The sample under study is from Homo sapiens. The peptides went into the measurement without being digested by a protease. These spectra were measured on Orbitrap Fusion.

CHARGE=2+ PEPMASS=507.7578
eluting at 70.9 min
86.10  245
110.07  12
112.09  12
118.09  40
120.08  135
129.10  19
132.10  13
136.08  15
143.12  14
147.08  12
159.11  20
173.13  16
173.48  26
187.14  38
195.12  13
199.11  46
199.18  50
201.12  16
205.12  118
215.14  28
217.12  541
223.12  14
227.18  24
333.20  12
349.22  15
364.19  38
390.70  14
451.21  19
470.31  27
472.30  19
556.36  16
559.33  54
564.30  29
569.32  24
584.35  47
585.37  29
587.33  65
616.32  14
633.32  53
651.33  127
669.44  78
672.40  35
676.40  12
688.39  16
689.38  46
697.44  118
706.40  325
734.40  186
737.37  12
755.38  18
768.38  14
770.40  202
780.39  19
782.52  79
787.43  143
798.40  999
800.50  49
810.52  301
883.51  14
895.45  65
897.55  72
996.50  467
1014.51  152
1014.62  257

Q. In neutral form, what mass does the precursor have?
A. The value is 1013.501 Da, the product of (m/z − 1.00728) and 2.

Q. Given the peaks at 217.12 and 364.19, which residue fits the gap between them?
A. The peaks are 147.07 apart, matching phenylalanine (F) with residue mass 147.07.

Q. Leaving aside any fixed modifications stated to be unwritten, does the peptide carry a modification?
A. Yes - oxidation on M2.

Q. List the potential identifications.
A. RM[Oxidation]FLSFPT (prob. 99%)

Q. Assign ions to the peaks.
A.
86.10: imm. L/I
112.09: imm. R-NH3
120.08: imm. F
173.13: internal LS-CO
199.11: y2-H2O
201.12: internal LS
217.12: y2
364.19: y3
390.70: b6-H2O^2
451.21: b3
564.30: b4
587.33: b5-CH4SO
633.32: b5-H2O
651.33: b5
734.40: b6-CH4SO
770.40: a6
780.39: b6-H2O
798.40: b6
895.45: b7
1014.51: parent

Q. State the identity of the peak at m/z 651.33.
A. m/z 651.33 is b5: the first 5 residues (RMFLS), charge 1+.